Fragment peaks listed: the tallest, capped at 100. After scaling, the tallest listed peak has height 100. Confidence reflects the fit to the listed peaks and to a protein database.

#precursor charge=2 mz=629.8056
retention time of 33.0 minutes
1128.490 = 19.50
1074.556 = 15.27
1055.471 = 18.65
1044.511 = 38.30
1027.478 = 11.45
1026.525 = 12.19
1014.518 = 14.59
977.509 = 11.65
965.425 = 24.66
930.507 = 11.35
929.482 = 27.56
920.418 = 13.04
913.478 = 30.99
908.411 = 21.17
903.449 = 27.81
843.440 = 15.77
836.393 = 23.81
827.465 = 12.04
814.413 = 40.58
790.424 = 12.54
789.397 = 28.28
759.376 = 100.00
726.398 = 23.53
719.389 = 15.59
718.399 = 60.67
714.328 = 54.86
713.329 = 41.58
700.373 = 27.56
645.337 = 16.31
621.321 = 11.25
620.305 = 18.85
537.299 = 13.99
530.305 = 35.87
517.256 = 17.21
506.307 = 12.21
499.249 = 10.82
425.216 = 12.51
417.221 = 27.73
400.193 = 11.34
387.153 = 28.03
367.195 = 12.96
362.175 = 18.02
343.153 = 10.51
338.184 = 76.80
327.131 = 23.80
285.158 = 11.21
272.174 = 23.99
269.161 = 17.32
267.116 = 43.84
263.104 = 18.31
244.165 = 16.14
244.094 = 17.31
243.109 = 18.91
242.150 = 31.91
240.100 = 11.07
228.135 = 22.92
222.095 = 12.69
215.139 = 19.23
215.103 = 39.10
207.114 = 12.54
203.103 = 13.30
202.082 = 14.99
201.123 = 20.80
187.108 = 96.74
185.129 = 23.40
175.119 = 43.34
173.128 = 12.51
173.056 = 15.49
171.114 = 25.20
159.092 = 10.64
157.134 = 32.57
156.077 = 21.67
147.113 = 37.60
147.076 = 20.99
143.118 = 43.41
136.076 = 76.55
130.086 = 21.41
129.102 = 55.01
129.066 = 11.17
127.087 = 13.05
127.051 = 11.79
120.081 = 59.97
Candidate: DVDGLNEVNAGR [0.99]
Mods: none
Calculated monoisotopic mass: 1257.5949 Da
Precursor mass error: +1.4 ppm
Intensity explained: 22%
Cleavages seen: 8 of 11
Explained peaks: y1 175.119 | a2 187.108 | b2 215.103 | internal NAG 243.109 | internal GLN 285.158 | b4 387.153 | y4-17 400.193 | y4 417.221 | y6 645.337 | y7 759.376 | y9 929.482 | b10 1027.478 | y10 1044.511

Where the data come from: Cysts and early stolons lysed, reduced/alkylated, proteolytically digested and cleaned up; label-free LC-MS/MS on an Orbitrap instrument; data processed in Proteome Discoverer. Conditions of this sample: organism: Turritopsis sp; material: cyst; treatment: mechanical injury. Cleaved with trypsin. Fragmentation: HCD; instrument: LTQ Orbitrap.